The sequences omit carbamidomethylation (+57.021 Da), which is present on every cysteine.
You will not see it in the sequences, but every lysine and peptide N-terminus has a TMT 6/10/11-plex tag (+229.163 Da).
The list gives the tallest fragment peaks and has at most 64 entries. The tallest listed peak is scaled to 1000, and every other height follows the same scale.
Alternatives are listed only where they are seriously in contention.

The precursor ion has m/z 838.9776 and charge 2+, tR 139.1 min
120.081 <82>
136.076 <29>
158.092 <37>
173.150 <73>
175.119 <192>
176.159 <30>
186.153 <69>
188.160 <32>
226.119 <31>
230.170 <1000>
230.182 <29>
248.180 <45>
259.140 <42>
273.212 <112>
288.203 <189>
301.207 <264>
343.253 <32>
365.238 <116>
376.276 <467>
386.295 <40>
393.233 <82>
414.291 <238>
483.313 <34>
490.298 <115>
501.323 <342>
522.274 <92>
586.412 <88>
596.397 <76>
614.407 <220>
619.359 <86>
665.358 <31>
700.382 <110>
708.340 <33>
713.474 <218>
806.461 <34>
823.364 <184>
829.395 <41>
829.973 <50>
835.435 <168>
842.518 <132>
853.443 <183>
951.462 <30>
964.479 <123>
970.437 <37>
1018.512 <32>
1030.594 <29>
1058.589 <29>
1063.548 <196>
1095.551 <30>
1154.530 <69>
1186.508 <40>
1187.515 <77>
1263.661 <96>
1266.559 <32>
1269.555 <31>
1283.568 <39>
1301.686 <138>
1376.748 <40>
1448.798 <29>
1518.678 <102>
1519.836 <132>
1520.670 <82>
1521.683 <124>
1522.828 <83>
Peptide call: ALSIVESEQDK
How sure: confident
Error: +0.5 ppm; Matched intensity: 59%; Backbone bonds with an ion: 8 of 10; Organism: Homo sapiens; Observed mass: 1675.941 Da; Order not shown by the fragments: S7-E8, Q9-D10
Explained peaks:
whole tag	230.170
y1	376.276
b3	501.323
b1	301.207
b2	414.291
b4	614.407
b5	713.474
y7	1063.548
y5	835.435
b10	1301.686
b6	842.518
y6	964.479
a1	273.212
y9	1263.661
a4	586.412
y3	619.359
b4-H2O	596.397
prec-H2O^2	829.973
y10	1376.748
a2	386.295
b3-H2O	483.313
b8	1058.589
a8	1030.594

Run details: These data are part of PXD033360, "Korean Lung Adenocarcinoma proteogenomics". The sample is from Homo sapiens. Experimental condition: material: lung tissue; clinical group: never-smoker lung adenocarcinoma without EGFR or ALK alteration; extract: tryptic peptides, high-pH reversed-phase fraction, global proteome; fraction: 11. The digest was prepared with trypsin. Measured on Q Exactive (HCD).